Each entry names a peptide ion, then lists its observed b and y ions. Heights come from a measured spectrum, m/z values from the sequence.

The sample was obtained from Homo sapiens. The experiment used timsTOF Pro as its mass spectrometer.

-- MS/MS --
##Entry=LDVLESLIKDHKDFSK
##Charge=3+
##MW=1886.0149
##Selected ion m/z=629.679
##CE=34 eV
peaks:
381.213;57 (y3)
559.304;6 (y9++)
632.351;35 (b11++)
657.345;54 (b6)
659.362;48 (y11++)
723.883;75 (y12++)
761.394;30 (y6)
780.425;100 (y13++)
829.959;44 (y14++)
876.421;33 (y7)
887.473;77 (y15++)
1004.516;33 (y8)
1230.684;71 (y10)
1263.694;6 (b11)

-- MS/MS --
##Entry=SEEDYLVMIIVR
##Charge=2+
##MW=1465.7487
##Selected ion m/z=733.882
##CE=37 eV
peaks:
274.187;36 (y2)
346.124;37 (b3)
387.271;41 (y3)
461.151;30 (b4)
500.355;35 (y4)
624.215;36 (b5)
631.396;50 (y5)
730.464;100 (y6)
737.299;19 (b6)
836.367;10 (b7)
843.548;31 (y7)
1006.612;32 (y8)
1121.639;31 (y9)
1250.681;21 (y10)

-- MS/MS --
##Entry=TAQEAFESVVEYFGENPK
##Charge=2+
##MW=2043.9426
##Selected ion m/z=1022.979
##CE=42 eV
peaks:
244.166;15 (y2)
301.151;63 (b3)
358.208;30 (y3)
430.193;56 (b4)
487.251;57 (y4)
501.230;26 (b5)
544.273;100 (y5)
648.299;24 (b6)
691.341;16 (y6)
777.341;38 (b7)
854.404;48 (y7)
864.373;21 (b8)
963.442;45 (b9)
983.447;63 (y8)
1062.510;34 (b10)
1082.515;28 (y9)
1181.584;20 (y10)
1191.553;53 (b11)
1268.616;11 (y11)
1354.616;18 (b12)
1397.658;35 (y12)
1615.764;17 (y14)
1687.749;17 (b15)